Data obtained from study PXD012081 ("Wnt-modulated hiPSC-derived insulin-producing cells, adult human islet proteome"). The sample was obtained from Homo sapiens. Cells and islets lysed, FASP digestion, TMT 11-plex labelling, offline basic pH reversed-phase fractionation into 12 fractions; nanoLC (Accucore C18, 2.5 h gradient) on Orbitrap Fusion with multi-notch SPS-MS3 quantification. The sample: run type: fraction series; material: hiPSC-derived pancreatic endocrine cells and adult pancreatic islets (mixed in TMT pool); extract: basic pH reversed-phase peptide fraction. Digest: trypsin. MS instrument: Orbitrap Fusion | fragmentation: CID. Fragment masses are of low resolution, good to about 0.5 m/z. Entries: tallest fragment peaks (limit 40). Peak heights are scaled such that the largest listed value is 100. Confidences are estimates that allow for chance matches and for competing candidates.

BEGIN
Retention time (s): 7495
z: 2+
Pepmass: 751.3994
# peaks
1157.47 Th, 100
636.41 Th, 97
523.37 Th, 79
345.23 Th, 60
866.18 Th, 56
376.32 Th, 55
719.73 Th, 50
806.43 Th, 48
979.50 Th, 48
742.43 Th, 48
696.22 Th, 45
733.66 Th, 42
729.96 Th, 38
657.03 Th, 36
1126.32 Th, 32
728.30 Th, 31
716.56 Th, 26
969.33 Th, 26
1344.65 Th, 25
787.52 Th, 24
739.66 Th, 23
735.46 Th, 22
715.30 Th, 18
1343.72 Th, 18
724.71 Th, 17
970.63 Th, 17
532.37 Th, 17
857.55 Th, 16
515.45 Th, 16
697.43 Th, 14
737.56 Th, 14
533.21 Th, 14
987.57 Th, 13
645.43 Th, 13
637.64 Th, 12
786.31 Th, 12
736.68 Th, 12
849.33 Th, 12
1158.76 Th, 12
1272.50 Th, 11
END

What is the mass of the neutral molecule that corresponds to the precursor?
Using (m/z − 1.00728) × 2, the mass is 1500.784 Da.

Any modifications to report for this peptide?
Yes; acetylation on the N-terminus, oxidation on M1 and a TMT 6/10/11-plex tag on K10.

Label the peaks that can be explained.
376.32 [y1 +K[+229.1629]] | 523.37 [y2 +F] | 636.41 [y3 +L] | 806.43 [y5 +GI] | 969.33 [y6 +Y] | 657.03 [y9++ +TNQ] | 696.22 [b5] | 866.18 [b7 +GI] | 979.50 [b8 +L] | 1126.32 [b9 +F] | 849.33 [b7-NH3] | 742.43 [p-H2O++]

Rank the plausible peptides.
[+42.0106]-M[+15.9949]TNQYGILFK[+229.1629]
P(correct): 99%
Competing matches: none found

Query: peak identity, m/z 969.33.
m/z 969.33 is assigned as y6, that is, the last 6 residues (YGILFK), charge 1+.